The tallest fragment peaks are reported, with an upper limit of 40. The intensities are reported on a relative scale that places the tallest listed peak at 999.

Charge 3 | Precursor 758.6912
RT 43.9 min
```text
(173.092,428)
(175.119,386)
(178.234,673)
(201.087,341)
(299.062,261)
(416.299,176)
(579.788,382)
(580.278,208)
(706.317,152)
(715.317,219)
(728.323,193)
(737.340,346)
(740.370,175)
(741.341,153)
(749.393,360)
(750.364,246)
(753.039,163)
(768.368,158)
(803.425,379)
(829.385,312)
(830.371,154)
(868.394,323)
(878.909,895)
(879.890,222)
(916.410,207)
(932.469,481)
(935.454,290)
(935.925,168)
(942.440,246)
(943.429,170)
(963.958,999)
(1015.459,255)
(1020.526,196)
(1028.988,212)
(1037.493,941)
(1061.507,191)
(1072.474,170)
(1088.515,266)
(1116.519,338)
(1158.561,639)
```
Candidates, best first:
1. AEFGIVNDFTPEEEEEIKR, carrying a sodium ion in place of a proton (+21.982 Da) at an undetermined site: good, 90%
Neutral mass: 2273.052 Da
Labelled peaks:
ion	m/z
y16^2	963.958
y17^2	1037.493
y14^2	878.909
y9	1158.561
y7	932.469
a2	173.092
y1	175.119
y9^2	579.788
y6	803.425
b2	201.087
b10	1116.519
b8	868.394
y13^2	829.385
y15^2	935.454
b9	1015.459
y17-NH3^2	1028.988
y8	1061.507
y3	416.299

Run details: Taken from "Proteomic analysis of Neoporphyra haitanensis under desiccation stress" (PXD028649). The sample comes from Pyropia haitanensis. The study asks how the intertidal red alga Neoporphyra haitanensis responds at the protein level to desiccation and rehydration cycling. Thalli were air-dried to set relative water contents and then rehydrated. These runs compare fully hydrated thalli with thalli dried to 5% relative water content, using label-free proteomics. Recorded for this sample: material: thalli; treatment: desiccation to 5% relative water content. The proteins were cleaved with trypsin. MS instrument: Orbitrap Fusion Lumos | fragmentation: HCD.